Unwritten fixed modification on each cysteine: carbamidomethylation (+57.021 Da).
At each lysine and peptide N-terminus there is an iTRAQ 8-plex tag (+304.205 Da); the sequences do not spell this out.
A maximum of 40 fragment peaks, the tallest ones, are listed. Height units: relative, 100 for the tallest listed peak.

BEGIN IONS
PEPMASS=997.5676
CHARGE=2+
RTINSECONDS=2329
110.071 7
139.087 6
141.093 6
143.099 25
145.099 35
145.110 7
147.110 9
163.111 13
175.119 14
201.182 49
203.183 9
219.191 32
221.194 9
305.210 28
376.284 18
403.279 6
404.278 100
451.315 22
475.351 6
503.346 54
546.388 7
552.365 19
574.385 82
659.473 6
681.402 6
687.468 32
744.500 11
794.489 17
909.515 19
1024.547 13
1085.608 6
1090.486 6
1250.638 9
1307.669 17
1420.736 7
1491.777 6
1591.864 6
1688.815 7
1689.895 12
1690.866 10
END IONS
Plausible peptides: {"VVAIGPEN[+0.9840]DLETK": "very high"}
PTMs: deamidation on N8
Elemental formula: C74[13C]14H148N20[15N]2O29
Backbone bonds with an ion: 11 of 12
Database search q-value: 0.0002
Observed mass: 1993.121 Da
Residues the ladder does not order: P6-E7
Peak assignments: 451.32 -> y1 | 552.37 -> y2 | 681.40 -> y3 | 794.49 -> y4 | 909.52 -> y5 | 1024.55 -> y6 | 1250.64 -> y8 | 1307.67 -> y9 | 1420.74 -> y10 | 1491.78 -> y11 | 404.28 -> b1 | 503.35 -> b2 | 574.39 -> b3 | 687.47 -> b4 | 1085.61 -> b8 | 376.28 -> a1 | 475.35 -> a2 | 546.39 -> a3 | 659.47 -> a4 | 305.21 -> whole tag

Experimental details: The biological material was derived from Penaeus vannamei. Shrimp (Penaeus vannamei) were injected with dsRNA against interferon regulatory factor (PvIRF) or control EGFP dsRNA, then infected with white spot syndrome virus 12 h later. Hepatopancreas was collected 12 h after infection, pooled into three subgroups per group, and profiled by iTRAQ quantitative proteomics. Sample conditions: material: hepatopancreas; treatment: white spot syndrome virus infection; time: 12 h post infection. Digest: trypsin. Source instrument: Q Exactive HF.